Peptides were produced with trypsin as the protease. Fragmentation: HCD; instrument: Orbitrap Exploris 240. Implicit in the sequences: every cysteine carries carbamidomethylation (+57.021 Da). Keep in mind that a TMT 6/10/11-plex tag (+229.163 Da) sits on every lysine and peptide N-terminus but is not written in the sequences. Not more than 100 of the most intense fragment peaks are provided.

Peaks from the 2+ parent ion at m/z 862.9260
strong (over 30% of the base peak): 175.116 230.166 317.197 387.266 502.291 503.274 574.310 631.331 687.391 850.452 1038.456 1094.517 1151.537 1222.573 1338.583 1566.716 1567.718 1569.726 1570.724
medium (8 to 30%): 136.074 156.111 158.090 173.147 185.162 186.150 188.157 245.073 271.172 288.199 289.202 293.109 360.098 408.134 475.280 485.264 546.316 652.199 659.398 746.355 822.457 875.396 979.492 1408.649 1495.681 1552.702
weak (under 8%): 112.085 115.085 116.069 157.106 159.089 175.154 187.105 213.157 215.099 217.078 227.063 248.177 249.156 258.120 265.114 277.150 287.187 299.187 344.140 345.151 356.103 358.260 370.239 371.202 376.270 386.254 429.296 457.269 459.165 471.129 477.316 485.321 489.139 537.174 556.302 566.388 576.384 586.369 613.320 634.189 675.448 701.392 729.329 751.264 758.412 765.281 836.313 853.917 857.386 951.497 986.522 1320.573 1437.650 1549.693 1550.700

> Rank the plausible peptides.
- SWALYEDEDVIR, 0.99

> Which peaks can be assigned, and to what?
112.085 imm. R-NH3, 136.074 imm. Y, 157.106 y1-H2O, 158.090 y1-NH3, 159.089 imm. W, 175.116 y1, 185.162 int VI-CO, 187.105 int DV-CO, 213.157 int VI, 215.099 int DV, 217.078 int ED-CO, 227.063 int ED-H2O, 230.166 tag ion, 245.073 int ED, 249.156 int LY-CO, 258.120 int WA, 265.114 int YE-CO, 271.172 y2-NH3, 277.150 int LY, 288.199 y2, 289.202 a1, 293.109 int YE, 317.197 b1, 344.140 int EDV, 360.098 int DED, 370.239 y3-NH3, 371.202 int WAL, 387.266 y3, 408.134 int YED, 459.165 int DEDV, 475.280 a2, 485.264 b2-H2O, 489.139 int EDED, 502.291 y4, 503.274 b2, 537.174 int YEDE, 546.316 a3, 556.302 b3-H2O, 574.310 b3, 613.320 y5-H2O, 631.331 y5, 659.398 a4, 687.391 b4, 729.329 y6-NH3, 746.355 y6, 822.457 a5, 850.452 b5, 853.917 parent-H2O²⁺, 857.386 y7-H2O, 875.396 y7, 951.497 a6, 979.492 b6, 1038.456 y8, 1094.517 b7, 1151.537 y9, 1222.573 y10, 1320.573 b9-H2O, 1338.583 b9, 1408.649 y11, 1437.650 b10